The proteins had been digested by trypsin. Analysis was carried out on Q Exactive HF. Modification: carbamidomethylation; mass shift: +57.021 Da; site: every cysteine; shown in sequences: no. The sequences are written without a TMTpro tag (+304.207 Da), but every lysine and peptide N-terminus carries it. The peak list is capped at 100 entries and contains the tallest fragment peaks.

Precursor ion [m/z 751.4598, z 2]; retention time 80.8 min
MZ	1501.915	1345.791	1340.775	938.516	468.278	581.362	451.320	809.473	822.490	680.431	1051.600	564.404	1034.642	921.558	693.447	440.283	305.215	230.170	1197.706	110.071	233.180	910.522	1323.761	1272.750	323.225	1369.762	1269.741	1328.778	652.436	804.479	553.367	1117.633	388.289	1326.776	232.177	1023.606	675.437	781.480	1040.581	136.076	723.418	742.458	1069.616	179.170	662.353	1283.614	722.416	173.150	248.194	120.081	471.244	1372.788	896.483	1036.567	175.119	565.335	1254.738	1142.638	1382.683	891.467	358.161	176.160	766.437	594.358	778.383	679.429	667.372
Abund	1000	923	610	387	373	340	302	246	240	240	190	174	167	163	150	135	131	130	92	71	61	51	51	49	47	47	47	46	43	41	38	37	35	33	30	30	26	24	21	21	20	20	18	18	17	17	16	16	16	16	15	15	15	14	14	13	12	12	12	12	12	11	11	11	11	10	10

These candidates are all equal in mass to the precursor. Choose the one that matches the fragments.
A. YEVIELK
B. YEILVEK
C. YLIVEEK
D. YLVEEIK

Candidate D, YLVEEIK.

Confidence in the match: 99%
Matched peaks:
* 136.076 = Imm-Y
* 305.215 = tag ion
* 358.161 = internal VEE
* 440.283 = a1
* 451.320 = y1
* 468.278 = b1
* 471.244 = internal LVEE
* 553.367 = a2
* 564.404 = y2
* 581.362 = b2
* 652.436 = a3
* 675.437 = y3-H2O
* 680.431 = b3
* 693.447 = y3
* 742.458 = precursor-H2O++
* 781.480 = a4
* 804.479 = y4-H2O
* 809.473 = b4
* 822.490 = y4
* 910.522 = a5
* 921.558 = y5
* 938.516 = b5
* 1023.606 = a6
* 1034.642 = y6
* 1051.600 = b6
* 1501.915 = precursor